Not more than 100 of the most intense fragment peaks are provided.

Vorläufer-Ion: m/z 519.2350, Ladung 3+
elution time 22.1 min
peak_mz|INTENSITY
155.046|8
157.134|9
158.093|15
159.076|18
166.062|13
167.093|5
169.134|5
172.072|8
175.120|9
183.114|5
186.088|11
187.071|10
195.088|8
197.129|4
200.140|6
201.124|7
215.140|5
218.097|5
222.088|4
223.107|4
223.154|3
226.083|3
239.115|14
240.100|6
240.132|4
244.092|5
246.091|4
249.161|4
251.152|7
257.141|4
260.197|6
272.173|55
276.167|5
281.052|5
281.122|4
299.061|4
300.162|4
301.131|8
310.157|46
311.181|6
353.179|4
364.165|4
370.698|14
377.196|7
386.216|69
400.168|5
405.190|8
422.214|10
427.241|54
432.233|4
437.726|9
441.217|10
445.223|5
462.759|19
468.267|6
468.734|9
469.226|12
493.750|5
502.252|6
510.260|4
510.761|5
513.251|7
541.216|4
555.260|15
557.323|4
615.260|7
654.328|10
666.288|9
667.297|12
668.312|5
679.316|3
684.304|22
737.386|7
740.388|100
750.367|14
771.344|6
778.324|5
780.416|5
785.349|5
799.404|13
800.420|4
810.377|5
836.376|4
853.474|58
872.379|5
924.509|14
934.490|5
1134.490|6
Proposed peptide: GNIHFDSTENMYK
Chance of being right: 90%
Other possibilities: -
Mods: none
Theoretical neutral mass: 1554.6773 Da
Explained intensity: 10%
Backbone bonds with an ion: 7 of 12
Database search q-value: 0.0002
Order not shown by the fragments: G1-N2, I3-H4, F5-D6, M11-K13
Marked peaks: b2-NH3 (155.046), b2 (172.072), b4-NH3 (405.190), b4 (422.214), y3 (441.217), y4 (555.260), b6 (684.304), b7 (771.344), y6 (785.349), b8 (872.379), y9 (1134.490)

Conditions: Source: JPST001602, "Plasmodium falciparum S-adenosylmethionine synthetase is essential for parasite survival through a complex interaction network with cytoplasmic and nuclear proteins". Experimental condition: organism: Plasmodium falciparum; strain: NF54; extract: streptavidin pull-down of biotinylated proteins; method: nanoLC-MS/MS Orbitrap Exploris 480 DDA positive mode. Digestion enzyme: trypsin. Fragmentation type: HCD.